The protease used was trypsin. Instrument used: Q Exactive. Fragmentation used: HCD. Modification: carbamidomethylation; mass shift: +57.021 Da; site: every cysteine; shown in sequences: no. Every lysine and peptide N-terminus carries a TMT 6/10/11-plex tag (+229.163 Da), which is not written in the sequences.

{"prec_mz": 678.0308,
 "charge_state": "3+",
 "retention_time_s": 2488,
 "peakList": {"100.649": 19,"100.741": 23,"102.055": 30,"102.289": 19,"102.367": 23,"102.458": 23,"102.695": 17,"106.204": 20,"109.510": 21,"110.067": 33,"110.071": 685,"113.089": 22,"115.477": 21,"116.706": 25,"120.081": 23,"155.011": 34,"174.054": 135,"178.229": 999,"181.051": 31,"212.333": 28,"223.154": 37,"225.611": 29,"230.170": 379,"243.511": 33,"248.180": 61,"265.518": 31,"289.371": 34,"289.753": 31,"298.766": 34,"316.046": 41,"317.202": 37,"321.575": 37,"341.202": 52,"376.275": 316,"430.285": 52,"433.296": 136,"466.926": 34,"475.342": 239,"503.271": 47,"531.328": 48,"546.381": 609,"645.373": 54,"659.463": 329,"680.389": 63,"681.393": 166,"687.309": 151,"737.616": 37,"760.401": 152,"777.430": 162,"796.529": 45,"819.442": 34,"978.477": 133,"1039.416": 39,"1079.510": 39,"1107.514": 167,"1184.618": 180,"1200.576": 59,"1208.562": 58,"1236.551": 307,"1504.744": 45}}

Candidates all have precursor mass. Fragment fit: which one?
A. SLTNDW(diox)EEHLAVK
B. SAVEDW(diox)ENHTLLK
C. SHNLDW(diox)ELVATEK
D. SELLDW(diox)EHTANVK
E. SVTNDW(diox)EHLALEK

The answer is SLTNDW(diox)EEHLAVK, option A. Match counts for b and y ions: 14 for A, 2 for B, 4 for C, 3 for D and 2 for E.

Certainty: good
Peak assignments: immonium H (110.071), y3 (546.381), cleaved tag (230.170), y4 (659.463), y1 (376.275), b8 (1236.551), y2 (475.342), b7 (1107.514), b5 (760.401), b9++ (687.309), b6 (978.477), a8 (1208.562), b4 (645.373), b2 (430.285), b3 (531.328), y5 (796.529), a7 (1079.510), b1 (317.202), immonium E (102.055)